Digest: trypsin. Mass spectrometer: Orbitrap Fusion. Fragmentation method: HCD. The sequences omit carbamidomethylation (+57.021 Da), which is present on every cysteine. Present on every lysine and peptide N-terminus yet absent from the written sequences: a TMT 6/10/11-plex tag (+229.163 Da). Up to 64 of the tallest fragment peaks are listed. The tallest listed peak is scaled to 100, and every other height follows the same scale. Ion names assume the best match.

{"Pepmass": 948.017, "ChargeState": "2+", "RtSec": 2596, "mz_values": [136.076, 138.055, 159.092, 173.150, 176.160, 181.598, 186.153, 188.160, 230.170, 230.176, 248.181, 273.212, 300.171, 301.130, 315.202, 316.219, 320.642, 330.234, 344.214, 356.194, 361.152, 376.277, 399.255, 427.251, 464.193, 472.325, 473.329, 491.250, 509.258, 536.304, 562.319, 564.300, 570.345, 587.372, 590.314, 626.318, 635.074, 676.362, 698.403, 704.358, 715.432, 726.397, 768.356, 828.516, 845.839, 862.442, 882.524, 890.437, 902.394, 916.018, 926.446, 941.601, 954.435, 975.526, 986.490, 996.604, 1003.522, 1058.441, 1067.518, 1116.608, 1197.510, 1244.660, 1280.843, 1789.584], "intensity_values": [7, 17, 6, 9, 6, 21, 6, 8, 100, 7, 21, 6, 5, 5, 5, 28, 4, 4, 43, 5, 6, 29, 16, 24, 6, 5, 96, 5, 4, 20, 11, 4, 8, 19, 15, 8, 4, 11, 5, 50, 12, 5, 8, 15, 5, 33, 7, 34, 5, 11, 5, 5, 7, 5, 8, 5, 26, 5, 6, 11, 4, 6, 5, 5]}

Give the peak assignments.
cleaved tag = 230.170; y2 = 473.329; b4-CH4SO = 704.358; b1 = 344.214; b5-CH4SO = 890.437; y1 = 376.277; a1 = 316.219; b6-CH4SO = 1003.522; b2-CH4SO = 427.251; y3 = 587.372; b3-CH4SO = 590.314; y5 = 828.516; y4 = 715.432; b7-CH4SO = 1116.608; p-CH4SO++ = 916.018; y3-NH3 = 570.345; a3 = 626.318; b4 = 768.356; immonium Y = 136.076; b5 = 954.435; internal-YNW = 464.193; b8-CH4SO = 1244.660; immonium W = 159.092; b6 = 1067.518; y4-NH3 = 698.403; y6 = 941.601; b2 = 491.250; a5 = 926.446; internal-LQN = 356.194

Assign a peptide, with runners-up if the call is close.
NM[+15.9949]YNWLLQNPK, 99%